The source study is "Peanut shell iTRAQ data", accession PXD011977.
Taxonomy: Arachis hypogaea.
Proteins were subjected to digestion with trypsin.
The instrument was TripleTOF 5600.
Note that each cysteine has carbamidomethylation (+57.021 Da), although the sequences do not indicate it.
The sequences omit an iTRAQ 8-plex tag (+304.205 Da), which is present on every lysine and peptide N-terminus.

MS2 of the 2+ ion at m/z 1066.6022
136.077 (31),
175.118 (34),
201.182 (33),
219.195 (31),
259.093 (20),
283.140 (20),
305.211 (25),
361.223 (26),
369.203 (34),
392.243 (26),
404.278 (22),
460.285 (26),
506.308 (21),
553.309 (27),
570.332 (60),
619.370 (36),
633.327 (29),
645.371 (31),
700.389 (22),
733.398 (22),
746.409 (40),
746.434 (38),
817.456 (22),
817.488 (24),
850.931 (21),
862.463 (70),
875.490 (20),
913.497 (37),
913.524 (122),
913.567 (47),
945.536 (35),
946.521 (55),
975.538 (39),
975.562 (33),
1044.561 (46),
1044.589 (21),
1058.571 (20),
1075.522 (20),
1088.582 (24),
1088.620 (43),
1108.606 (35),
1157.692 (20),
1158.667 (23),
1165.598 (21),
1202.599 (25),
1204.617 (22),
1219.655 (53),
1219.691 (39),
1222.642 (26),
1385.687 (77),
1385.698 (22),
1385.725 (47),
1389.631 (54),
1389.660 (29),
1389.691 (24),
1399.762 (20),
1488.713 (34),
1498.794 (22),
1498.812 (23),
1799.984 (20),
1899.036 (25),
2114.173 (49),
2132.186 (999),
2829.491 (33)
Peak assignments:
175.118,y1
305.211,tag ion
392.243,b1
553.309,y5-NH3
570.332,y5
619.370,b3
700.389,y12 2+
862.463,b5
913.524,y8
975.538,b6
1044.561,y9
1088.620,b7
1219.655,b8
1399.762,y12
2132.186,prec
Leading candidate: SNLNEILMPVFPGQLR, 99%
Modified residues: only the fixed ones
Precursor error: +6.2 ppm
Explained intensity: 53%
Backbone bonds with an ion: 9 of 15
Precursor neutral mass: 2131.190 Da
Likely also present: EAQLAQYNYILVVGEQEAETGQVSVR [z=3] - y4 460.285, y7 746.409, b4 746.434, b9 1385.698, y13 1389.660, y14 1488.713